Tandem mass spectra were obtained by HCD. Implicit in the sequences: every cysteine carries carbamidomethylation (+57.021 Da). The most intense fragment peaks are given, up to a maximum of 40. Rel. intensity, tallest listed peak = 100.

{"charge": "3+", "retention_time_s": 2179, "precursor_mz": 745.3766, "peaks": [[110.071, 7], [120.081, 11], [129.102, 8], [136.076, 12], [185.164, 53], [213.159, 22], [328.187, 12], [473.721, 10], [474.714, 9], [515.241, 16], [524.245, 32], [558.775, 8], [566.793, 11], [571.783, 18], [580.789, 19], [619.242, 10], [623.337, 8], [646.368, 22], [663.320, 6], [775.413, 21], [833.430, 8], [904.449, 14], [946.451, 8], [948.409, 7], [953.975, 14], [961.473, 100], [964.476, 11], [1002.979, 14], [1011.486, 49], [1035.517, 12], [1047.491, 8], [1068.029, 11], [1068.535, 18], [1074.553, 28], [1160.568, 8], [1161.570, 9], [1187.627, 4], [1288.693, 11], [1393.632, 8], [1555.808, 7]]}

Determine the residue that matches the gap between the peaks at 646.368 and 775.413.
A gap of 129.045 fits glutamate (E), residue mass 129.043.

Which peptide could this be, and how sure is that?
VLDASGHHETLIGEEQRPVF, confident, 99%

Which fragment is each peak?
646.368: y5, 775.413: y6, 904.449: y7, 961.473: y8, 1074.553: y9, 1187.627: y10, 1288.693: y11, 953.975: y17^2, 1011.486: y18^2, 1068.029: y19^2, 213.159: b2, 328.187: b3, 946.451: b9, 473.721: b9^2, 1047.491: b10, 524.245: b10^2, 1160.568: b11, 580.789: b11^2, 1002.979: y18-17^2, 515.241: b10-18^2, 571.783: b11-18^2, 185.164: a2, 110.071: imm H, 120.081: imm F, 1068.535: y19^2 isotope, 1161.570: b11 isotope